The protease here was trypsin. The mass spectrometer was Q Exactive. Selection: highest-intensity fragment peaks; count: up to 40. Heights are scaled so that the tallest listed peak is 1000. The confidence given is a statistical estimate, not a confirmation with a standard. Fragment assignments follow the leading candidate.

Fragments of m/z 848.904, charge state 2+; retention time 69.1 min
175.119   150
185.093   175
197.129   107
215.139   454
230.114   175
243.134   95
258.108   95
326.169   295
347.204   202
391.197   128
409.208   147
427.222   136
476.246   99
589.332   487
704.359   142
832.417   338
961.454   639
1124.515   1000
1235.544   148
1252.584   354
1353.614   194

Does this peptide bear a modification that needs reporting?
None to report.

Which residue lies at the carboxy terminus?
R, that is, arginine.

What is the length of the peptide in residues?
Residues: 14.

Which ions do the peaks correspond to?
* 175.119 = y1 +R
* 347.204 = y3 +TA
* 476.246 = y4 +E
* 589.332 = y5 +L
* 704.359 = y6 +D
* 832.417 = y7 +Q
* 961.454 = y8 +E
* 1124.515 = y9 +Y
* 1252.584 = y10 +Q
* 1353.614 = y11 +T
* 243.134 = b2 +EL
* 1235.544 = y10-NH3
* 326.169 = b3-H2O
* 427.222 = b4-H2O
* 215.139 = a2
* 230.114 = internal TQ
* 258.108 = internal EQ

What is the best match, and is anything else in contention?
ELTTQYEQDLETAR
Reliability: 0.99